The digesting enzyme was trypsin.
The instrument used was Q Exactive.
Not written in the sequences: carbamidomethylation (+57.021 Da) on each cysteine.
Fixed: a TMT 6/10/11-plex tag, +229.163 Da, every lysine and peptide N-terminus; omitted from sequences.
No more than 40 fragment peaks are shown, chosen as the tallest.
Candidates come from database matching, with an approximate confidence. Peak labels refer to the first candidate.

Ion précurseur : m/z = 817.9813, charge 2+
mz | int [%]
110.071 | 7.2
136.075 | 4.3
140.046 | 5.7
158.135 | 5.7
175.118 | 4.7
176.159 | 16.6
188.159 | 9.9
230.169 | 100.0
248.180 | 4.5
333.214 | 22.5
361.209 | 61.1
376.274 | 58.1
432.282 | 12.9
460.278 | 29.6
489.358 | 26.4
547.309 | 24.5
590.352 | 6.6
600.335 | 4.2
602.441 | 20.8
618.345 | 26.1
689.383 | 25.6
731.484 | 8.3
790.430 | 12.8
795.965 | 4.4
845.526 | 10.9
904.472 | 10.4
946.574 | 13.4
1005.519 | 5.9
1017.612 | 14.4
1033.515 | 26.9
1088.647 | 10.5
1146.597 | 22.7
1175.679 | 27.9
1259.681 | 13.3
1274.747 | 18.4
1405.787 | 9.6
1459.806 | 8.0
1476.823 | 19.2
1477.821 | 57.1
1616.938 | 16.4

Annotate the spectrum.
376.274 = y1 +K, 489.358 = y2 +L, 602.441 = y3 +L, 731.484 = y4 +E, 845.526 = y5 +N, 946.574 = y6 +T, 1017.612 = y7 +A, 1088.647 = y8 +A, 1175.679 = y9 +S, 1274.747 = y10 +V, 361.209 = b1 +M, 460.278 = b2 +V, 547.309 = b3 +S, 618.345 = b4 +A, 689.383 = b5 +A, 790.430 = b6 +T, 904.472 = b7 +N, 1033.515 = b8 +E, 1146.597 = b9 +L, 1259.681 = b10 +L, 600.335 = b4-18, 333.214 = a1, 432.282 = a2, 590.352 = a4, 1005.519 = a8, 230.169 = intact tag

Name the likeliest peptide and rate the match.
MVSAATNELLK, 99%

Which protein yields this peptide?
ADF-H domain-containing protein (NEMVEDRAFT_v1g215979, A7SQU7), residues 109 to 119 (shared; other genes: 1).

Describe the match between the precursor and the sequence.
The calculated m/z comes out at 817.9812, for an error of +0.1 ppm.

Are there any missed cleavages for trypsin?
None present.

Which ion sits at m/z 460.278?
m/z 460.278 corresponds to b2, i.e. the first 2 residues (MV), charge 1+.